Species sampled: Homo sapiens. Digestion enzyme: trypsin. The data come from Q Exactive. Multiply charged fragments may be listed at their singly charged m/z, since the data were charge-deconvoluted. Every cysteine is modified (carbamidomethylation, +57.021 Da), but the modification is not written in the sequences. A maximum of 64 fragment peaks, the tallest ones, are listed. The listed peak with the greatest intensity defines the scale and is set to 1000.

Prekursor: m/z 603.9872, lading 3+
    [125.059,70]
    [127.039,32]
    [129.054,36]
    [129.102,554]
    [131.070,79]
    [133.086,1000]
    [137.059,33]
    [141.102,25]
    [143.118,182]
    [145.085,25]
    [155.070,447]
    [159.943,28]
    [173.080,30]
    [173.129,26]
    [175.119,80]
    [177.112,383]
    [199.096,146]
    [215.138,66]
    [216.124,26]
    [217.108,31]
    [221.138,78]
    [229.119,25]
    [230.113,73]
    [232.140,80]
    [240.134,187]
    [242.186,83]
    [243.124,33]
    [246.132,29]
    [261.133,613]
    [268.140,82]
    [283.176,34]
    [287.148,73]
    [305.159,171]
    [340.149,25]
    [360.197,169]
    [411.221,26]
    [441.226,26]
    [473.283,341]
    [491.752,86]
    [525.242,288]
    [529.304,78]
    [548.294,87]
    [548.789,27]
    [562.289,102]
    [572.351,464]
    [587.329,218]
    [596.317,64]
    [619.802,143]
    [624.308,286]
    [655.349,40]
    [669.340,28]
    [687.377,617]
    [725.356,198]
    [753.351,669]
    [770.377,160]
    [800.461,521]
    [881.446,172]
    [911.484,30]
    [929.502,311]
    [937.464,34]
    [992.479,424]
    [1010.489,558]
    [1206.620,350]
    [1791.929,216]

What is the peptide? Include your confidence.
(pyro)-QRQEVEKELDVLQGR (almost certain, 99%)

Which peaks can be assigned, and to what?
y1 (175.12), int EV (229.12), y2 (232.14), b2 (268.14), y3 (360.20), b7(2+) (441.23), y4 (473.28), b4 (525.24), y9(2+) (529.30), b9(2+) (562.29), y5 (572.35), a5 (596.32), b10(2+) (619.80), b5 (624.31), b11(2+) (669.34), y6 (687.38), a6 (725.36), b6 (753.35), y7 (800.46), b7 (881.45), y8 (929.50), b8-18 (992.48), b8 (1010.49)

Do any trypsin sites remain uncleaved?
The sequence shows 2: after R2 and K7.

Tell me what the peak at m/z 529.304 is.
The peak at m/z 529.304 comes from y9(2+), that is, the last 9 residues (KELDVLQGR), charge 2+.

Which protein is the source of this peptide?
Neuronal pentraxin receptor (NPTXR, O95502), residues 263 to 277.